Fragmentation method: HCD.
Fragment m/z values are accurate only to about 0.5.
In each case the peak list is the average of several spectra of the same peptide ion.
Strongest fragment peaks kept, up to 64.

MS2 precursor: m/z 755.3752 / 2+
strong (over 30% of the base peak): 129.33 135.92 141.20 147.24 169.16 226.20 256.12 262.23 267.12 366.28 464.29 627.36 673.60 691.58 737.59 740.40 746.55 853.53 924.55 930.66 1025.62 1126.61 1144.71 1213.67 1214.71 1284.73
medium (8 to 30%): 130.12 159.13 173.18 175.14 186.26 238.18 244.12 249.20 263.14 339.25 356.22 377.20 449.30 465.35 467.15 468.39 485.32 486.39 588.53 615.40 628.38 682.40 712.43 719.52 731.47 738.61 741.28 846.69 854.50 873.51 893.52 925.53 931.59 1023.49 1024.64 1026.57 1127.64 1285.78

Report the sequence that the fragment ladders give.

Precursor: m/z 755.3752; charge: 2+; neutral mass: 1508.736 Da.

y-ion series, C-terminus onward, starting at 19.018 (water plus a proton):
y1 147.24: +128.22 = K/Q
y2 262.23: +114.99 = D
y3 377.20: +114.97 = D
y4 464.29: +87.09 = S
y5 627.36: +163.07 = Y
y6 740.40: +113.04 = L/I
y7 853.53: +113.13 = L/I
y8 924.55: +71.02 = A
y9 1025.62: +101.07 = T
y10 1126.61: +100.99 = T
y11 1213.67: +87.06 = S
y12 1284.73: +71.06 = A
The gap from the last y ion to the whole peptide (MH+) is 225.01, which corresponds to a gap consistent with K/Q + P

b ions: N-terminus first, starting mass one proton (1.007):
b(n) 226.20: +225.19 = a gap consistent with K/Q + P
b(n) 485.32: +259.12 = a gap consistent with C + R, or K/Q + M

These steps get as far as <gap 225.19>ASTTALLYSDD(K/Q), leaving the gaps open. L is written for L/I.

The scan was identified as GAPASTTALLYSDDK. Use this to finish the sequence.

225.19 = GAP (calculated 225.111)
Its calculated mass is 1508.736 Da, and the precursor gives 1508.736.

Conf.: 0.99
Labelled peaks: 129.33 b2 or y1-H2O, 147.24 y1, 226.20 b3, 244.12 y2-H2O, 262.23 y2, 356.22 a5, 366.28 b5-H2O, 377.20 y3, 464.29 y4, 465.35 y4 M+1, 485.32 b6, 627.36 y5, 628.38 y5 M+1, 691.58 y13^2, 740.40 y6, 741.28 y6 M+1, 746.55 p-H2O^2, 853.53 y7, 854.50 y7 M+1, 924.55 y8, 925.53 y8 M+1, 1025.62 y9, 1026.57 y9 M+1, 1126.61 y10, 1127.64 y10 M+1, 1213.67 y11, 1214.71 y11 M+1, 1284.73 y12, 1285.78 y12 M+1